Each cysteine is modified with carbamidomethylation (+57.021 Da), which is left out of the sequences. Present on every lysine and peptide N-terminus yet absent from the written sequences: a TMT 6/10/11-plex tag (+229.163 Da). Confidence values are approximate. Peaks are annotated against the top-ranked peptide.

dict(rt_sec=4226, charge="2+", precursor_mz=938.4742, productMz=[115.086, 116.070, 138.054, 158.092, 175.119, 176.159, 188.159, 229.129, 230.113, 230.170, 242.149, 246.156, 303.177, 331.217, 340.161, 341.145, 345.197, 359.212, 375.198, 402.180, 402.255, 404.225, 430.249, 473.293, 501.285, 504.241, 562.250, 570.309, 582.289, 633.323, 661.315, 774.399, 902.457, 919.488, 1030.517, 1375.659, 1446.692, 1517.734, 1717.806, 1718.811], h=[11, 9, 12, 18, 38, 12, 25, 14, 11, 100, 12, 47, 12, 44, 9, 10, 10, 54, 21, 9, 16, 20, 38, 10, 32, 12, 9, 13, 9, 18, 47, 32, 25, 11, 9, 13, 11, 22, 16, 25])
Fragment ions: tag ion = 230.170; b1 = 359.212; b4 = 661.315; y2 = 246.156; a1 = 331.217; y1 = 175.119; b2 = 430.249; b3 = 501.285; b5 = 774.399; b6 = 902.457; y13 = 1517.734; y3 = 375.198; y1-NH3 = 158.092; a4 = 633.323; a2 = 402.255; y2-NH3 = 229.129; y11 = 1375.659; int LQ = 242.149; y4 = 504.241; int QT = 230.113; y12 = 1446.692; a3 = 473.293; b7 = 1030.517; int CLQ = 402.180
Possible sequences:
1. EAACLQQTQIEEAR | 0.99
PTMs: only the fixed ones
Elemental formula: C74[13C]4H131N22[15N]O28S
Theoretical neutral mass: 1874.9359 Da
Precursor mass error: -1.1 ppm
Matched intensity: 75%
Bond coverage: 11 of 13
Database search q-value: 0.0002
Protein: Agrin (AGRN, O00468)
Protein positions: 647-660
Taxon: Homo sapiens
Residues whose order the peaks leave open: T8-I10

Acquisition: The analysed material came from Homo sapiens. enzyme=trypsin. Instrument = Q Exactive.